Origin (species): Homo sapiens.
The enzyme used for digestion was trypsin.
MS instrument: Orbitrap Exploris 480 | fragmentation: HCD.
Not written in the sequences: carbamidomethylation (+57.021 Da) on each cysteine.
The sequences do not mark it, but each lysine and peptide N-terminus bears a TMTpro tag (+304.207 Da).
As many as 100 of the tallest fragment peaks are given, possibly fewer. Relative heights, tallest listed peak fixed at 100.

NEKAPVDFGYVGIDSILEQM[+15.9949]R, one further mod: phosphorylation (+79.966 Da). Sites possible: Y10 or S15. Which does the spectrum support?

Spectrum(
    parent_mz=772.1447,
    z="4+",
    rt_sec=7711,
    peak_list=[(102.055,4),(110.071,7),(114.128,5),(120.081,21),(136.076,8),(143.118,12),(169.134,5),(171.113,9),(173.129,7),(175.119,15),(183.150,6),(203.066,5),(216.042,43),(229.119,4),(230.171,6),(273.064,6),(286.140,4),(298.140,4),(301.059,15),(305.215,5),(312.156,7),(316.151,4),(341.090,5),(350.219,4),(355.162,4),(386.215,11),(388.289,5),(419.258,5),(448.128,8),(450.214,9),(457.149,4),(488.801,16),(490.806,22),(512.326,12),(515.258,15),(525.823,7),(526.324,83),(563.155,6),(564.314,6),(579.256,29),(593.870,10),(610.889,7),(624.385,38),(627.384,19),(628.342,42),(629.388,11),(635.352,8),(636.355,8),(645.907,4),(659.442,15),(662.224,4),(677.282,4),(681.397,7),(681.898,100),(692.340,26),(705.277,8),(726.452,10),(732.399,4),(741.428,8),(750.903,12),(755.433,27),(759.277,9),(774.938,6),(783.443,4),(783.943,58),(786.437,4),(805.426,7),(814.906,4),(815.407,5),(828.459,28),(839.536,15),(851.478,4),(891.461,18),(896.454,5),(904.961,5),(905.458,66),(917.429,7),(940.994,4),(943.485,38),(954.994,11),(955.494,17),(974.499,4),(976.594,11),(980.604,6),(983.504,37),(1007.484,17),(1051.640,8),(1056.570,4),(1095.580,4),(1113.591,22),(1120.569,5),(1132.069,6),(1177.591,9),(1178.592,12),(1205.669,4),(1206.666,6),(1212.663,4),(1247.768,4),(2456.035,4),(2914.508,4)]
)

Y10 bears the modification, and the peptide is NEKAPVDFGY[+79.9663]VGIDSILEQM[+15.9949]R. For b(10)++ at 905.458, b(12)++ at 983.504 and y(8)+ at 1007.484, Y10 gives a match and placement on S15 gives none.

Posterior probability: 0.99
Peak identities: 175.119 y(1)+ | 450.214 y(3)+ | 579.256 y(4)+ | 692.340 y(5)+ | 805.426 y(6)+ | 1007.484 y(8)+ | 1120.569 y(9)+ | 1177.591 y(10)+ | 419.258 b(1)+ | 980.604 b(3)+ | 490.806 b(3)++ | 1051.640 b(4)+ | 526.324 b(4)++ | 1247.768 b(6)+ | 624.385 b(6)++ | 681.898 b(7)++ | 755.433 b(8)++ | 783.943 b(9)++ | 905.458 b(10)++ | 954.994 b(11)++ | 983.504 b(12)++ | 386.215 y(3)-CH4SO+ | 515.258 y(4)-CH4SO+ | 628.342 y(5)-CH4SO+ | 741.428 y(6)-CH4SO+ | 828.459 y(7)-CH4SO+ | 943.485 y(8)-CH4SO+ | 1056.570 y(9)-CH4SO+ | 1113.591 y(10)-CH4SO+ | 1212.663 y(11)-CH4SO+ | 774.938 b(9)-H2O++ | 896.454 b(10)-H2O++ | 974.499 b(12)-H2O++ | 1132.069 b(15)-H2O++ | 143.118 GI-CO internal | 171.113 GI internal | 203.066 DS internal | 229.119 ID internal | 273.064 GY[+79.9663]-CO internal | 286.140 GID internal | 298.140 IDS-H2O internal | 301.059 GY[+79.9663] internal | 312.156 PVD internal | 316.151 IDS internal | 448.128 FGY[+79.9663] internal | 457.149 GY[+79.9663]VG internal | 563.155 DFGY[+79.9663] internal | 759.277 PVDFGY[+79.9663] internal | 102.055 imm. E | 120.081 imm. F | 136.076 imm. Y | 216.042 imm. Y(ph) | 305.215 tag ion | 955.494 b(11)++ M+1 | 1178.592 y(10)+ M+1